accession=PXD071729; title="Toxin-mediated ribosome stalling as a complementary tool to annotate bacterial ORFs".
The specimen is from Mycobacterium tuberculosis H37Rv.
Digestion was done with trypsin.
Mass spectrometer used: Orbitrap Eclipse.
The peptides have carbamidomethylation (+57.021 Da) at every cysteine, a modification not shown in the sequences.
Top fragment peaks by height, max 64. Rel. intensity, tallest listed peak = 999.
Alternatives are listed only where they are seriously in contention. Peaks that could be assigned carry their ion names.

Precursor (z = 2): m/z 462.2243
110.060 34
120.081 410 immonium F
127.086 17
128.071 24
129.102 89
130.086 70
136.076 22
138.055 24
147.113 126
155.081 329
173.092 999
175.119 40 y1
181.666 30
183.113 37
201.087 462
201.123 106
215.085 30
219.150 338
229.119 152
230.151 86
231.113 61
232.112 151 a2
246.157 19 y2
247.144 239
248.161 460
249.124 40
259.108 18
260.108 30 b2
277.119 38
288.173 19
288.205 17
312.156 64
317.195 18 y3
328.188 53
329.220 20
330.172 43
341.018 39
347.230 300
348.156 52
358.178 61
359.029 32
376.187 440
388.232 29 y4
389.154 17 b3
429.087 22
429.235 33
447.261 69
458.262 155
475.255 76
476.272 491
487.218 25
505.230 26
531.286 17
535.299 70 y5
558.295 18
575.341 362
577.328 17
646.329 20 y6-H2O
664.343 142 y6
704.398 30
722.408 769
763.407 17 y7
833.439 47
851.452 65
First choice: CVEFAAAR (90%)
Mods: only the fixed ones
Calculated monoisotopic mass: 922.4331 Da
Mass error: +1.0 ppm
Intensity explained: 12%
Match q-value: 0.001
Neutral mass: 922.434 Da